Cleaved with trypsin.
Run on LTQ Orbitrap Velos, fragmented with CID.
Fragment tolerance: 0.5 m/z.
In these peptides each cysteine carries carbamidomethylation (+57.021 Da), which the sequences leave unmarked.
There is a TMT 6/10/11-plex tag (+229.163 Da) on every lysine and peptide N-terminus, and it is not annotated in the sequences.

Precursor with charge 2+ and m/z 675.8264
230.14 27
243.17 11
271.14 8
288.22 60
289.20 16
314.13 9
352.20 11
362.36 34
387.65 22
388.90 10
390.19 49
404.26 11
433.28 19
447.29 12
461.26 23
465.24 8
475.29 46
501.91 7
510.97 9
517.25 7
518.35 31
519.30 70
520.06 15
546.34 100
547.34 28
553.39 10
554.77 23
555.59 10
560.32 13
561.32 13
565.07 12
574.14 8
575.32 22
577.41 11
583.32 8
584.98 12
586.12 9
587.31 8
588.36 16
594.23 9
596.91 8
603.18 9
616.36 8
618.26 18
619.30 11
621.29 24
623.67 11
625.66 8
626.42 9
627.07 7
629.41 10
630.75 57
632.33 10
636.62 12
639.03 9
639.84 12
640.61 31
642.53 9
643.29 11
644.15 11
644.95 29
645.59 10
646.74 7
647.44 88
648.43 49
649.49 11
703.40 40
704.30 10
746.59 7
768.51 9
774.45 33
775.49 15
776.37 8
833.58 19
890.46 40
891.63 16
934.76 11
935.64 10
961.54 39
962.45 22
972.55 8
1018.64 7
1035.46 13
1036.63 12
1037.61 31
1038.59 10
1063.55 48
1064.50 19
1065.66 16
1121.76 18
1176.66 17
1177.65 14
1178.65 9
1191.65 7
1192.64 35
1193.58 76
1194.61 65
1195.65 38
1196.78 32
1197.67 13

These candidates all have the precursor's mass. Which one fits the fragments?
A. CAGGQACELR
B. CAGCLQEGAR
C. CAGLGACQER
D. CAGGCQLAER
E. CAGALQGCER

Candidate A, CAGGQACELR.

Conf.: 99%
Explained peaks: y2 288.22 | y4 577.41 | y6(2+) 388.90 | y7 833.58 | y8 890.46 | y9 961.54 | b1 390.19 | b2 461.26 | b3 518.35 | b4 575.32 | b5 703.40 | b6 774.45 | b8 1063.55 | b9 1176.66 | y4-17 560.32 | a1 362.36 | a2 433.28 | a6 746.59 | b5 isotope 704.30 | b6 isotope 775.49 | y8 isotope 891.63 | y9 isotope 962.45 | b8 isotope 1064.50 | b9 isotope 1177.65